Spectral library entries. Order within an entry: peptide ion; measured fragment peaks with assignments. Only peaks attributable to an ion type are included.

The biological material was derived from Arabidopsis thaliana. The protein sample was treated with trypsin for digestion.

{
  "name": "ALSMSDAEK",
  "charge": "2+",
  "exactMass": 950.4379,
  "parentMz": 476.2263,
  "mz_values": [147.112, 157.133, 183.112, 185.127, 187.071, 191.084, 201.123, 219.079, 244.165, 254.149, 258.143, 272.159, 274.102, 276.155, 347.192, 462.218, 549.248, 680.288, 767.321, 880.408],
  "intensity_values": [13, 47, 4, 15, 2, 5, 16, 4, 37, 2, 7, 4, 4, 5, 12, 5, 23, 15, 100, 2],
  "ann": ["y1", "a2", "internal LS-H2O", "b2", "internal DA", "internal SM-CO", "internal LS", "internal SM", "a3", "b3-H2O", "y2-H2O", "b3", "internal SDA", "y2", "y3", "y4", "y5", "y6", "y7", "y8"]
}
Estimated confidence: very strong, 99%